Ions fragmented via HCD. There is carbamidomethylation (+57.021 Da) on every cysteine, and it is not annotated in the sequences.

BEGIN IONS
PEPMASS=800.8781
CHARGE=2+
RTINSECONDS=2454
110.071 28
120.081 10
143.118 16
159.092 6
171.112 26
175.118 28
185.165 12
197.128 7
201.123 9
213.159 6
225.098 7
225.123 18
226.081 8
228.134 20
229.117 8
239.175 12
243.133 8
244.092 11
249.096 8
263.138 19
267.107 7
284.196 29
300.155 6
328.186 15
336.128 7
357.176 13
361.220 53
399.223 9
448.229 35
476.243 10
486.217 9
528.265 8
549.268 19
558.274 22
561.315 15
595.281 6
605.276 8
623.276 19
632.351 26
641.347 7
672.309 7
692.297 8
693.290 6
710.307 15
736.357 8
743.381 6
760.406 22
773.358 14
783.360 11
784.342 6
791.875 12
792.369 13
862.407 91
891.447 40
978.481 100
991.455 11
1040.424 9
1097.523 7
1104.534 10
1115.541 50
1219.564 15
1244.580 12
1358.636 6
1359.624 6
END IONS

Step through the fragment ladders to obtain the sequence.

Neutral precursor mass: 1599.742 Da, from m/z 800.8781 at charge 2+.

y series | from C-terminus | start H2O + H+ (19.018):
y1 175.118: +156.100 = R
y3 448.229: +273.111 = a gap that may be C(+57.02) + L/I, or S + W (this step gives no order)
y4 561.315: +113.086 = L/I
y5 632.351: +71.036 = A
y6 760.406: +128.055 = Q
y7 891.447: +131.041 = M
y8 978.481: +87.034 = S
y9 1115.541: +137.060 = H
y10 1244.580: +129.039 = E
Step from the last y ion to MH+: 356.17 = a gap that this step does not resolve

b ions read from the N-terminal end; the starting point is a proton (1.007):
b2 243.133: +242.126 = a gap that may be E + L/I, or K + N (this step gives no order)
b3 357.176: +114.043 = N
b4 486.217: +129.041 = E
b5 623.276: +137.059 = H
b6 710.307: +87.031 = S

Together the steps give <gap 242.126>NEHSMQAL<gap 273.111>R, with each open stretch written as its mass. Leu and Ile weigh the same, so both are written L.

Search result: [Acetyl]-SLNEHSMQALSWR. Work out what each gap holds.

The gap of 242.126 is [Acetyl]-SL, calculated 242.127.
The gap of 273.111 is SW, calculated 273.111.
Whole peptide: calculated 1599.746 Da, measured 1599.742.

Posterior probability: 99%
Annotated peaks: 978.481 y8 | 1115.541 y9 | 891.447 y7 | 448.229 y3 | 110.071 immonium H | 175.118 y1 | 632.351 y5 | 558.274 y9^2 | 760.406 y6 | 228.134 int LN | 549.268 y9-H2O^2 | 623.276 b5 | 225.123 b2-H2O | 561.315 y4 | 710.307 b6 | 792.369 precursor-NH3^2 | 357.176 b3 | 1244.580 y10 | 791.875 precursor-H2O^2 | 244.092 int NE | 201.123 int LS | 486.217 b4 | 226.081 int NE-H2O | 736.357 y12^2 | 249.096 int EH-H2O | 692.297 b6-H2O | 243.133 b2 | 225.098 int HS | 267.107 int EH | 1097.523 y9-H2O | 159.092 immonium W | 595.281 a5 | 743.381 y6-NH3